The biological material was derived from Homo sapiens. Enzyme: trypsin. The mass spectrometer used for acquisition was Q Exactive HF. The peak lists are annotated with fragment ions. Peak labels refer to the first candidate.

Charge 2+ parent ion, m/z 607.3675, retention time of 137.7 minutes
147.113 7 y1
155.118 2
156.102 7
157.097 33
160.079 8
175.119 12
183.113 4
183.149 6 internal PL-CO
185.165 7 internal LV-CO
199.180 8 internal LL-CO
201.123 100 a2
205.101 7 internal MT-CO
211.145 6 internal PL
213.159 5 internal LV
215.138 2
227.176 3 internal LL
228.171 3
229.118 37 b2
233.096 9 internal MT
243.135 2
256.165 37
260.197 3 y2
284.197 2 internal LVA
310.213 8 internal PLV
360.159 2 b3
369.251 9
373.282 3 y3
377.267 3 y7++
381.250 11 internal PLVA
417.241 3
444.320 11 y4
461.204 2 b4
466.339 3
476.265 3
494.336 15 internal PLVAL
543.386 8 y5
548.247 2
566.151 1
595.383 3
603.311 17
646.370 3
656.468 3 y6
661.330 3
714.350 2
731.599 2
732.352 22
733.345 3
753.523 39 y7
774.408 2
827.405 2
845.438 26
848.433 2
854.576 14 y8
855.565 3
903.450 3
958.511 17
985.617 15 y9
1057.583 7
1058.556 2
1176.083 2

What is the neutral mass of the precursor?
It is 1212.720 Da, since (m/z − 1.00728) × 2 gives that value.

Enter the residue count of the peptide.
Residues: 11.

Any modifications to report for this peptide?
No modifications to list.

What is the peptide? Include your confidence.
DIMTPLVALLK
Conf.: 99%

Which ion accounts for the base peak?
Peak at m/z 201.123, assigned a2: the first 2 residues (DI), charge 1+, minus CO.

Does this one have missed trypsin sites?
Zero missed sites.

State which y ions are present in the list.
y1, y2, y3, y4, y5, y6, y7, y8 and y9.

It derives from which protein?
HEAT repeat-containing protein 3 (HEATR3, Q7Z4Q2), residues 122 to 132.